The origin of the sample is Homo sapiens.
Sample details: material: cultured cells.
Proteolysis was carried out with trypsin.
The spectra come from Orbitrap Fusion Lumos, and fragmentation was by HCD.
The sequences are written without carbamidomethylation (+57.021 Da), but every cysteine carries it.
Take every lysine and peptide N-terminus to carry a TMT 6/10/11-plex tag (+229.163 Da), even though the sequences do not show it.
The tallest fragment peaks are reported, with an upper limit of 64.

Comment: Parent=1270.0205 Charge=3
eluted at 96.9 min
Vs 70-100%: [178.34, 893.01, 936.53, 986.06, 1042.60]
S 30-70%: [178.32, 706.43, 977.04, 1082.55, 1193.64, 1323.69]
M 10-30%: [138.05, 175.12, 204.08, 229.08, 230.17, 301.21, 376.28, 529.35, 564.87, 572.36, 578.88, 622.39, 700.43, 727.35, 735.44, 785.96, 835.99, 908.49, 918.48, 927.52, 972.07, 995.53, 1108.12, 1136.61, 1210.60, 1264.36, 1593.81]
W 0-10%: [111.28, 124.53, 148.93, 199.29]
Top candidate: AALSAGKVSPETVDSVIMGNVLQSSSDAIYLAR (high, 99%)
PTMs: only the fixed ones
Formula: C160[13C]8H281N41[15N]2O54S
Mass error: -2.5 ppm
Bond coverage: 21 of 32
Source protein: 3-ketoacyl-CoA thiolase, mitochondrial (ACAA2, P42765)
Protein's organism: Homo sapiens
Measured neutral mass: 3807.040 Da
Stretches of unproven order: A2-S4, A5-G6, P10-E11, V13-D14, G19-N20, S26-D27, A28-A32
Assignments:
- y1, 175.12
- y6, 706.43
- y8, 908.49
- y9, 995.53
- y10, 1082.55
- y11, 1210.60
- y12, 1323.69
- y15, 1593.81
- b1, 301.21
- b4, 572.36
- b6, 700.43
- b7 2+, 529.35
- b8 2+, 578.88
- b9 2+, 622.39
- b11 2+, 735.44
- b12 2+, 785.96
- b14 2+, 893.01
- b15 2+, 936.53
- b16 2+, 986.06
- b17 2+, 1042.60
- b18 2+, 1108.12
- b20 2+, 1193.64
- b15-H2O 2+, 927.52
- b16-H2O 2+, 977.04
- precursor-NH3 3+, 1264.36
- intact tag, 230.17